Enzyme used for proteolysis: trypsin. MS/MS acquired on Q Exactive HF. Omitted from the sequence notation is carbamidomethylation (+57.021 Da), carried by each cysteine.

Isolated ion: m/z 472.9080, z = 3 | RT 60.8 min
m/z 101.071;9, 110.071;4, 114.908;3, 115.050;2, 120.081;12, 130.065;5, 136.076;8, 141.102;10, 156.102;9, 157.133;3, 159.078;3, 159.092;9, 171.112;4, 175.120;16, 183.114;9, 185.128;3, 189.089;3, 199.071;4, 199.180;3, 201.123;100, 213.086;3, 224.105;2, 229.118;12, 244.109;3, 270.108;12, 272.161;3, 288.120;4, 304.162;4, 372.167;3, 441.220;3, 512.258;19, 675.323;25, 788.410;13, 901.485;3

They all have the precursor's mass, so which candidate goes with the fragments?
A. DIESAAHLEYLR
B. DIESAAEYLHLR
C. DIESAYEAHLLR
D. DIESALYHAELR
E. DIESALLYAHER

Selected: E, DIESALLYAHER. The counts of b and y ions that match are 3 for A, 3 for B, 3 for C, 4 for D and 8 for E.

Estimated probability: 99%
Marked peaks:
  201.12 a2
  675.32 y5
  512.26 y4
  175.12 y1
  788.41 y6
  270.11 int ESA-H2O
  229.12 b2
  136.08 immonium Y
  288.12 int ESA
  110.07 immonium H
  304.16 y2
  372.17 int YAH
  272.16 int SAL
  157.13 int AL-CO
  901.49 y7
  441.22 y3
  185.13 int AL
  159.08 int SA